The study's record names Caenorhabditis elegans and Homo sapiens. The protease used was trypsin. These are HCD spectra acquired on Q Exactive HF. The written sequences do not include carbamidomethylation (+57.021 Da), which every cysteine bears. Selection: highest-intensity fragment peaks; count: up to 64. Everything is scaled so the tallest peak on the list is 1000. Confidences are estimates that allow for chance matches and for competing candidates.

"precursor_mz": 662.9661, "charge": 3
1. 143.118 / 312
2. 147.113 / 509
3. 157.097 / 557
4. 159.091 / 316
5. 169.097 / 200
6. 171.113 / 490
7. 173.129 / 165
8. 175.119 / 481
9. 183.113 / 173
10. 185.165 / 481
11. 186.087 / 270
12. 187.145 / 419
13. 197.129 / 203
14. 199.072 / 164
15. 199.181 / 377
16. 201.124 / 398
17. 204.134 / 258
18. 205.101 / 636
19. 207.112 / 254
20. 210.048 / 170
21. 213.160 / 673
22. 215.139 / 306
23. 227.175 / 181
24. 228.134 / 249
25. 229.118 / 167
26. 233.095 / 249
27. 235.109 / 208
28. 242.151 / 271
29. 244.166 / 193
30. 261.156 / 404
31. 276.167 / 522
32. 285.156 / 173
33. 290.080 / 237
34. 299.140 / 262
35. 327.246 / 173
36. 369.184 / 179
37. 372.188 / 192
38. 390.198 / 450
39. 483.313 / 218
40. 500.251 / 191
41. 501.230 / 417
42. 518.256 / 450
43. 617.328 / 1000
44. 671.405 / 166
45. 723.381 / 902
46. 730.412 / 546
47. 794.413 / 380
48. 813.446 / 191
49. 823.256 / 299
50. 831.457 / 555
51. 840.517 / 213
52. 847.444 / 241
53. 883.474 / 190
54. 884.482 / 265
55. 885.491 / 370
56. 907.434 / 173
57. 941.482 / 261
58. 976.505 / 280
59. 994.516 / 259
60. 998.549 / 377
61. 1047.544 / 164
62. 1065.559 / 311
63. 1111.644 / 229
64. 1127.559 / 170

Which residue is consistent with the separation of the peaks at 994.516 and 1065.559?
Observed 71.043, residue mass 71.037, matched to alanine (A).

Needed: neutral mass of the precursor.
Take the m/z, subtract 1.00728, multiply what remains by 3, and you get 1985.876 Da.

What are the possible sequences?
#1 TMEGDCEVAYTIVQEGGK [near certain, 99%]

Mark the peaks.
y1: 147.113
y2: 204.134
a2: 205.101
b2: 233.095
y3: 261.156
y4-H2O: 372.188
y4: 390.198
y5-H2O: 500.251
y5-NH3: 501.230
y5: 518.256
y6: 617.328
y7: 730.412
y8-H2O: 813.446
b7: 823.256
y8: 831.457
y9-H2O: 976.505
y9: 994.516
y10-H2O: 1047.544
y10: 1065.559

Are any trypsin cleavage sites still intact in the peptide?
Missed sites: 0.

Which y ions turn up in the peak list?
y1, y2, y3, y4, y5, y6, y7, y8, y9 and y10.